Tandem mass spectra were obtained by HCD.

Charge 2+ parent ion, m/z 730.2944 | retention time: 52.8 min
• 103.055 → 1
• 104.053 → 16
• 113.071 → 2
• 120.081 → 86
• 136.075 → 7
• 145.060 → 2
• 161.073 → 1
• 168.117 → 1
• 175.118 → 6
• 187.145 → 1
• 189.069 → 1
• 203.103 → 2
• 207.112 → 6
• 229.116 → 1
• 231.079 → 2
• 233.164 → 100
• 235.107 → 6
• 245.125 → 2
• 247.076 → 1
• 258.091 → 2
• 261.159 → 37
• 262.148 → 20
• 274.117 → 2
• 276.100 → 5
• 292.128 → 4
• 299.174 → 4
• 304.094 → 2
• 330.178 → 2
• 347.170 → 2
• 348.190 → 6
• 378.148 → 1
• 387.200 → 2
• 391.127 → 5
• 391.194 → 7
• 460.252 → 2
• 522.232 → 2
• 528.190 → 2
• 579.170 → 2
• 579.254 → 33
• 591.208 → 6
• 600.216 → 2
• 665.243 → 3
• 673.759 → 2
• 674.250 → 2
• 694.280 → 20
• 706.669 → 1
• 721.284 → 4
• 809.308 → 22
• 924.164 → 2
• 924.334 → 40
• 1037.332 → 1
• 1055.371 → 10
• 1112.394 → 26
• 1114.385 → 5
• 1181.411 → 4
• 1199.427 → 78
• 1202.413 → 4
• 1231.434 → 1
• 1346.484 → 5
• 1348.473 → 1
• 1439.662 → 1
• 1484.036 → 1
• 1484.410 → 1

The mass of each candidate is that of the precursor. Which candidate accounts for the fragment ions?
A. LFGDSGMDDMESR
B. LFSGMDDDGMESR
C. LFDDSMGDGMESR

The answer is B. Compare the matched b and y ions: 9 for A, 16 for B and 11 for C.

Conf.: 0.99
Assignments:
- 104.053: immonium M
- 120.081: immonium F
- 145.060: int SG
- 161.073: int GM-CO
- 175.118: y1
- 189.069: int GM
- 207.112: int FS-CO
- 233.164: a2
- 235.107: int FS
- 245.125: y2-NH3
- 247.076: int MD
- 258.091: int SGM-H2O
- 261.159: b2
- 262.148: y2
- 274.117: int FSG-H2O
- 276.100: int SGM
- 292.128: int FSG
- 304.094: int GMD
- 330.178: b3-H2O
- 348.190: b3
- 387.200: b4-H2O
- 391.127: int SGMD
- 391.194: y3
- 522.232: y4
- 528.190: y9(2+)
- 579.254: y5
- 591.208: y11-H2O(2+)
- 600.216: y11(2+)
- 665.243: y12-NH3(2+)
- 694.280: y6
- 721.284: p-H2O(2+)
- 809.308: y7
- 924.334: y8
- 1055.371: y9
- 1112.394: y10
- 1181.411: y11-H2O
- 1199.427: y11
- 1346.484: y12